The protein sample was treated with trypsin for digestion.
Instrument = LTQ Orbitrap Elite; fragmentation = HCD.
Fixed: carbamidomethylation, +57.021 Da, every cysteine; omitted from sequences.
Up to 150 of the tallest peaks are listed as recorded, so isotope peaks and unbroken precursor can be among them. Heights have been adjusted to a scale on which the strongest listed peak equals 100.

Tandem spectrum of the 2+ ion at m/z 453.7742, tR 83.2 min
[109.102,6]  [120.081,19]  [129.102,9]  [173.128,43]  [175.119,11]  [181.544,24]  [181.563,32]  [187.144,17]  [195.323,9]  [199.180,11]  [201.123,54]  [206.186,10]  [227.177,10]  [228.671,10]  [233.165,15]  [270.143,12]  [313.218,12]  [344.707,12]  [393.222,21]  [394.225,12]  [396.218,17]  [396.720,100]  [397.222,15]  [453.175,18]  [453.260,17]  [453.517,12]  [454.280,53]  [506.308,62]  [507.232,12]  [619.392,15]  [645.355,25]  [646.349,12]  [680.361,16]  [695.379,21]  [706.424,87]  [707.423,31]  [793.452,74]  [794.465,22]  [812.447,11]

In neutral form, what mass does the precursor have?
Taking the proton mass 1.00728 off the m/z and then multiplying by 2 gives 905.534 Da.

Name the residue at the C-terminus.
That is arginine (R).

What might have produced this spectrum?
ISSILAFR
Reliability: 99%

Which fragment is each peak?
120.081 is imm(F) | 173.128 is a2 | 175.119 is y1 | 199.180 is int. IL-CO | 201.123 is b2 | 227.177 is int. IL | 270.143 is b3-H2O | 344.707 is y6-H2O++ | 393.222 is y3 | 394.225 is y3 isotope | 506.308 is y4 | 619.392 is y5 | 706.424 is y6 | 707.423 is y6 isotope | 793.452 is y7

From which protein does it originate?
Aminoacylase-1 (Acy1, Q99JW2), residues 223 to 230.

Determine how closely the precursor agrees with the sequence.
Referenced to the computed m/z of 453.7740, the error is +0.4 ppm.

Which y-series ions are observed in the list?
y1, y3, y4, y5, y6 and y7.

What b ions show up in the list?
b2.